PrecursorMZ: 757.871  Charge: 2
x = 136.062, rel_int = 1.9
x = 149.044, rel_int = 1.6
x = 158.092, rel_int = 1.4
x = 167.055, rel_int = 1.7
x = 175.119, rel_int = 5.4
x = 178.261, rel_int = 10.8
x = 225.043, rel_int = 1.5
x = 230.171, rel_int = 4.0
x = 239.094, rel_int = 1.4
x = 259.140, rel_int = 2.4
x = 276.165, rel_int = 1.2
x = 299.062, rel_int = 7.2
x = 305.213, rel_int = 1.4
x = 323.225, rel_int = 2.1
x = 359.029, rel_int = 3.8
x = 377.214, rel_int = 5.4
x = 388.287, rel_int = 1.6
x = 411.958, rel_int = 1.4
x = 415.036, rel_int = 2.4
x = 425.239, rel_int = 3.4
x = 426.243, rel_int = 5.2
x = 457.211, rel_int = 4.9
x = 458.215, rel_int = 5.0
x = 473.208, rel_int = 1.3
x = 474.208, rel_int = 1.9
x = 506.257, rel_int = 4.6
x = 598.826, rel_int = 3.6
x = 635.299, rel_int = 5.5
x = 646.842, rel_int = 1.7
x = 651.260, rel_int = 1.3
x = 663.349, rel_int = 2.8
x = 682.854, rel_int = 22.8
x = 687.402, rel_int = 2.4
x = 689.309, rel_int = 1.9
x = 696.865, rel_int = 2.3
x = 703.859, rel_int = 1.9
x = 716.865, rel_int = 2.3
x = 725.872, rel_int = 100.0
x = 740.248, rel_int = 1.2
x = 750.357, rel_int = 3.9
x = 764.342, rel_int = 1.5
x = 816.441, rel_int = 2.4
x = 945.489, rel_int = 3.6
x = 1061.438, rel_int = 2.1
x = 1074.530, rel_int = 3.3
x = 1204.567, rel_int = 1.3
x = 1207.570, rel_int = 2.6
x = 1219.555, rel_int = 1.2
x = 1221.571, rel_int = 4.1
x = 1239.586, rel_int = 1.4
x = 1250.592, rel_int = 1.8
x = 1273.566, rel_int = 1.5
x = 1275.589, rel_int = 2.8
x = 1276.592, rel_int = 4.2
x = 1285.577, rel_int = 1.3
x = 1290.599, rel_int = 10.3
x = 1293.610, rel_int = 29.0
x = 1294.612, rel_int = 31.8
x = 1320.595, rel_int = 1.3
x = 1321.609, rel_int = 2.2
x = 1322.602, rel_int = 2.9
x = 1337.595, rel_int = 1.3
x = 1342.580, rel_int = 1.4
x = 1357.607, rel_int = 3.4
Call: (+42.01)-M(+15.99)EK(+304.21)EEETTR [0.90]
Mods: acetylation on the N-terminus, oxidation on M1 and a TMTpro tag on K3; Explained intensity: 43%; Bonds covered: 8 of 8; From protein: AHNAK nucleoprotein (Ahnak, E9Q616); Protein's organism: Mus musculus; Observed mass: 1513.727 Da
Peak assignments: 725.872 [precursor-CH4SO++] | 635.299 [y5+] | 175.119 [y1+] | 377.214 [y3+] | 506.257 [y4+] | 1221.571 [b7-H2O+] | 598.826 [y7++] | 945.489 [b5-CH4SO+] | 1074.530 [b6-CH4SO+] | 1322.602 [b8-H2O+] | 663.349 [y8++] | 259.140 [y2-NH3+] | 687.402 [b3-CH4SO+] | 816.441 [b4-CH4SO+] | 764.342 [y6+] | 305.213 [whole tag] | 158.092 [y1-NH3+] | 276.165 [y2+]

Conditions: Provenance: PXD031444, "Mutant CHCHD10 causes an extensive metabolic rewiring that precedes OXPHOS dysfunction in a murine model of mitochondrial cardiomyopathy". Sample organism: Mus musculus. The sample: material: heart. The protein sample was treated with trypsin for digestion. Acquisition: HCD on Orbitrap Fusion Lumos.